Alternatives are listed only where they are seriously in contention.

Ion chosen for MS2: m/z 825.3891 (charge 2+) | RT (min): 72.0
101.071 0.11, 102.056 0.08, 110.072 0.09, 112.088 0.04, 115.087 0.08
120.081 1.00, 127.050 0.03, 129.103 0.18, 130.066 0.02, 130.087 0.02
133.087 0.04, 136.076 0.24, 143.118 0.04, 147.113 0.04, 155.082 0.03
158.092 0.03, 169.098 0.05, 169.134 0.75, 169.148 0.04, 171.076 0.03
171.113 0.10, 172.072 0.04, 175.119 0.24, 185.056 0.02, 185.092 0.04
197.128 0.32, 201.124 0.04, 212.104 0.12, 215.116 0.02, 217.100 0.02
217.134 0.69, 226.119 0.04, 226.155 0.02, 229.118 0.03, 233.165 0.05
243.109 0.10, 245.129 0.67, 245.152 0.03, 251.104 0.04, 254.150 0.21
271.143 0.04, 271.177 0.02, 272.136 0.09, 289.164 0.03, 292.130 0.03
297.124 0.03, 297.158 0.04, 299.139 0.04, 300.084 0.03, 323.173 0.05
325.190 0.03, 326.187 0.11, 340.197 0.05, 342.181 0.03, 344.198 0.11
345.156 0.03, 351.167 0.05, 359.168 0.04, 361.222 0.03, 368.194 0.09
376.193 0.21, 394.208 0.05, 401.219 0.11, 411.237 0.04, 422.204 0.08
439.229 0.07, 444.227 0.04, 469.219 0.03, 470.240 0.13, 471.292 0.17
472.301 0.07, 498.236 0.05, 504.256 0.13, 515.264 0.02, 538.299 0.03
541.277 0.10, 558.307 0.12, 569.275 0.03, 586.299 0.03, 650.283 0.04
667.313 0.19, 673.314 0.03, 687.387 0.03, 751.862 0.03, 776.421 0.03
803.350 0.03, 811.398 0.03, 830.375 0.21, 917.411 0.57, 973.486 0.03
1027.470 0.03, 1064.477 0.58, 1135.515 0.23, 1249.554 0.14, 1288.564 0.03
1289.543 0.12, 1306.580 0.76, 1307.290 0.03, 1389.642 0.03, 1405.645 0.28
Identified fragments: 175.119 = y1; 289.164 = y2; 376.193 = y3; 504.256 = y4; 667.313 = y5; 830.375 = y6; 917.411 = y7; 1064.477 = y8; 1135.515 = y9; 1249.554 = y10; 1306.580 = y11; 1405.645 = y12; 751.862 = y13^2+; 245.129 = b2; 344.198 = b3; 401.219 = b4; 515.264 = b5; 586.299 = b6; 158.092 = y1-NH3; 272.136 = y2-NH3; 359.168 = y3-NH3; 650.283 = y5-NH3; 1288.564 = y11-H2O; 1289.543 = y11-NH3; 326.187 = b3-H2O; 498.236 = b5-NH3; 569.275 = b6-NH3; 217.134 = a2; 558.307 = a6; 169.134 = internal PV-CO; 172.072 = internal GN; 197.128 = internal PV; 243.109 = internal GNA; 251.104 = internal SY; 254.150 = internal PVG; 292.130 = internal YQ; 368.194 = internal PVGN; 439.229 = internal PVGNA; 101.071 = imm(Q); 112.088 = imm(R-NH3); 120.081 = imm(F); 136.076 = imm(Y)
Potential peptides: {"FPVGNAFSYYQSNR": "very strong"}
Modifications: none
Formula: C76H104N20O22
Theoretical neutral mass: 1648.7634 Da
Mass error: +0.1 ppm
Matched intensity: 76%
Cleavages seen: 13 of 13
From protein: Endoplasmic reticulum transmembrane helix translocase (ATP13A1, Q9HD20)
Position in protein: 194-207
Organism: Homo sapiens
Neutral mass: 1648.764 Da
Order not shown by the fragments: none

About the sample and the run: Derived from Homo sapiens. Peptide fragmentation: HCD.